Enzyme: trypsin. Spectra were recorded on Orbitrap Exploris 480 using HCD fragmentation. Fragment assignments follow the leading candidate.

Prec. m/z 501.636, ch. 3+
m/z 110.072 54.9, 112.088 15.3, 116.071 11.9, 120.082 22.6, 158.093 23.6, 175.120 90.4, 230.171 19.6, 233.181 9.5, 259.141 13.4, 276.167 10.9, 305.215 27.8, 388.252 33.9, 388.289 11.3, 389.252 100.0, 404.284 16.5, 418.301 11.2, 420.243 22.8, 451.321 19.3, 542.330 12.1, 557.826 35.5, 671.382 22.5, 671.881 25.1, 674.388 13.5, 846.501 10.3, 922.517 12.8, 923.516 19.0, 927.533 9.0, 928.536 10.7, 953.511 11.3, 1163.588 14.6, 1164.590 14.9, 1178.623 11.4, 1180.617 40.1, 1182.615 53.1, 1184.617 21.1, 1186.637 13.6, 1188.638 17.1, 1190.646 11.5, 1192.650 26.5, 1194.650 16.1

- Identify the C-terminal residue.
  Arginine [R].

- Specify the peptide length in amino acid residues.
  7 residues in total.

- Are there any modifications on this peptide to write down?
  Yes: a TMTpro tag on the N-terminus and a TMTpro tag on K3.

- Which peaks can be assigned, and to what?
  175.120 y1, 276.167 y2, 389.252 y3, 542.330 y6^2, 420.243 b1, 557.826 b4^2, 158.093 y1-17, 259.141 y2-17, 112.088 R-17 immonium, 120.082 F immonium, 305.215 intact tag

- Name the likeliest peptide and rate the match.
  [+304.2071]-DFK[+304.2071]DITR (confidence 95%)

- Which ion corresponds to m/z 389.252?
  m/z 389.252 is y3: the last 3 residues (ITR), charge 1+.

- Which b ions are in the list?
  b1 and b4.

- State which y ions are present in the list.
  y1, y2, y3 and y6.